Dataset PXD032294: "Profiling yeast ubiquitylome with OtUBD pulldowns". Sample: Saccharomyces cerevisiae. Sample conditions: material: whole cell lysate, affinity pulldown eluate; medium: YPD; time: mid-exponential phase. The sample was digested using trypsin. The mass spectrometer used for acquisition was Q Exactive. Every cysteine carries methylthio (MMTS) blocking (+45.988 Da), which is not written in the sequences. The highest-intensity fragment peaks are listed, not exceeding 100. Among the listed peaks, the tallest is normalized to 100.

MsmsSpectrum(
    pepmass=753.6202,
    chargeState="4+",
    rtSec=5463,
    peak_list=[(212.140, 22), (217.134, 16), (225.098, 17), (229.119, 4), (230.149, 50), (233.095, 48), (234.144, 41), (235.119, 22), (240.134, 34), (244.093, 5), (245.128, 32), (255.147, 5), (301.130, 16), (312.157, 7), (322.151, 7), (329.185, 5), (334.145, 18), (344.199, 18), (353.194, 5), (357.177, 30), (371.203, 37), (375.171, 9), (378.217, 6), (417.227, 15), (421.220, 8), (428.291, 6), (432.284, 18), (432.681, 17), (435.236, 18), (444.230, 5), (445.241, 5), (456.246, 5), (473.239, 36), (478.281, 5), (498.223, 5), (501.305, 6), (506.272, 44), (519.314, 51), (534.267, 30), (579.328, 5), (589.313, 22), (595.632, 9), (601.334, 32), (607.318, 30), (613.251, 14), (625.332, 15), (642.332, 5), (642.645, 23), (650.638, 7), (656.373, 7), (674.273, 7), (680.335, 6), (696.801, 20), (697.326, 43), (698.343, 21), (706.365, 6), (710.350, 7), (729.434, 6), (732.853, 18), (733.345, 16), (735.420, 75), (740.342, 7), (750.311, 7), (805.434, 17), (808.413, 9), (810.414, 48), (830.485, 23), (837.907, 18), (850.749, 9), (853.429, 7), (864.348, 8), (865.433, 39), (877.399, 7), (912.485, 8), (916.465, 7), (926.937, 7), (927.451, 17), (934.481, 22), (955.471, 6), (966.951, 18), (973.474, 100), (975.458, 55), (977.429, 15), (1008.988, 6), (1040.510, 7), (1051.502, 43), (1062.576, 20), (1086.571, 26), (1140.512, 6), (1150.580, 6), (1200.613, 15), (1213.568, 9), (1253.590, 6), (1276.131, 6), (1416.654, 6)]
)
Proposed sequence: TMTKPFVEKPVDGEDHNIYIYYHSK
Certainty: high, 99%
Modifications: none
Monoisotopic mass: 3010.4535 Da
Matched intensity: 44%
Backbone bonds with an ion: 18 of 24
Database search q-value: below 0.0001
Protein: Inositol hexakisphosphate and diphosphoinositol-pentakisphosphate kinase (VIP1, Q06685)
Residues: 343-367
Precursor neutral mass: 3010.452 Da
Residues whose order the peaks leave open: T1-M2, P5-F6, D12-D15, S24-K25
Annotated peaks: 234.144 (y2 +SK) | 371.203 (y3 +H) | 534.267 (y4 +Y) | 697.326 (y5 +Y) | 810.414 (y6 +I) | 973.474 (y7 +Y) | 1086.571 (y8 +I) | 1200.613 (y9 +N) | 877.399 (y14 2+) | 926.937 (y15 2+ +V) | 975.458 (y16 2+ +P) | 650.638 (y16 3+) | 850.749 (y21 3+) | 233.095 (b2 +TM) | 334.145 (b3 +T) | 706.365 (b6 +KPF) | 805.434 (b7 +V) | 934.481 (b8 +E) | 1062.576 (b9 +K) | 837.907 (b15 2+) | 642.645 (b17 3+ +HN) | 680.335 (b18 3+ +I) | 353.194 (y3-H2O) | 955.471 (y7-H2O) | 966.951 (y16-NH3 2+) | 444.230 (b4-H2O) | 916.465 (b8-H2O) | 312.157 (int PVD) | 344.199 (int PFV) | 473.239 (int PFVE) | 498.223 (int PVDGE) | 601.334 (int PFVEK) | 613.251 (int PVDGED)